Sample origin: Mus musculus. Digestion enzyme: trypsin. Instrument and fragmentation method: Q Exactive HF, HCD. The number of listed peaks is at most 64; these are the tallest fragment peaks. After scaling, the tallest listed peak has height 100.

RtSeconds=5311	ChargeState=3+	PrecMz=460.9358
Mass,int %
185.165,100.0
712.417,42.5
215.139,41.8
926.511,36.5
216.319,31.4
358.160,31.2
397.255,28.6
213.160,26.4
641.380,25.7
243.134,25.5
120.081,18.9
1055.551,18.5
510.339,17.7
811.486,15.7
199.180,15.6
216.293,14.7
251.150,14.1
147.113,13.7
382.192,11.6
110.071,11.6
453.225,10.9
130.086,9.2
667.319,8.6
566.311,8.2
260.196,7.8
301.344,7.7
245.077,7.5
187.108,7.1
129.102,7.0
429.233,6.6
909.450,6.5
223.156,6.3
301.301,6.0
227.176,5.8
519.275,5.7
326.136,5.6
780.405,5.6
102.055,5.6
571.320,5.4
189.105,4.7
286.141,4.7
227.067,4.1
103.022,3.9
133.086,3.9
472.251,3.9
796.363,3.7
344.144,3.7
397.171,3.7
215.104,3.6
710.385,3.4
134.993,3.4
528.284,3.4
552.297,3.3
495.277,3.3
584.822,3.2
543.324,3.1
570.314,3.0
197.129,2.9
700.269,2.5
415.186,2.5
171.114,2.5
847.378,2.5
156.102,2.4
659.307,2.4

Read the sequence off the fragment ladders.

The neutral mass of the precursor (m/z 460.9358, 3+) is 1379.786 Da.

The y ladder begins at 19.018 (water plus a proton) and is read from the C-terminus:
y1 147.113: +128.095 = K
y2 260.196: +113.083 = L/I
y3 397.255: +137.059 = H
y4 510.339: +113.084 = L/I
y5 641.380: +131.041 = M
y6 712.417: +71.037 = A
y7 811.486: +99.069 = V
y8 926.511: +115.025 = D
y9 1055.551: +129.040 = E
Final y -> MH+: 325.24 = a gap that this step does not resolve

From the N-terminus, the b series, with one proton (1.007) as its origin:
b2 213.160: +212.153 = a gap that fits L/I + V (order open)
b? 570.314: +357.154 = a gap that this step does not resolve

Between the cleavages of b 213.160 and y 1055.551, by the precursor mass: 113.09 = L/I

Together the steps give [gap 212.153]LEDVAMLHLK, with each open stretch written as its mass. L = Leu or Ile.

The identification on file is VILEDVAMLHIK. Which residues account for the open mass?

VI accounts for the 212.153 gap (calc. 212.152).
Total: 1379.785 Da calculated, 1379.786 Da from the precursor.

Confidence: firm, 99%
Ion assignments: [(147.113, "y1+"), (260.196, "y2+"), (397.255, "y3+"), (510.339, "y4+"), (641.380, "y5+"), (712.417, "y6+"), (811.486, "y7+"), (926.511, "y8+"), (1055.551, "y9+"), (528.284, "y9++"), (584.822, "y10++"), (213.160, "b2+"), (570.314, "b5+"), (129.102, "y1-H2O+"), (130.086, "y1-NH3+"), (519.275, "y9-H2O++"), (552.297, "b5-H2O+"), (185.165, "a2+"), (171.114, "int(VA)"), (187.108, "int(DV-CO)"), (199.180, "int(IL-CO)"), (215.104, "int(DV)"), (215.139, "int(LE-CO)"), (223.156, "int(LH-CO)"), (227.067, "int(ED-H2O)"), (227.176, "int(IL)"), (243.134, "int(LE)"), (245.077, "int(ED)"), (251.150, "int(LH)"), (286.141, "int(DVA)"), (326.136, "int(EDV-H2O)"), (344.144, "int(EDV)"), (358.160, "int(LED)"), (382.192, "int(MLH)"), (453.225, "int(AMLH)"), (495.277, "int(MLHI)"), (102.055, "Imm-E"), (110.071, "Imm-H")]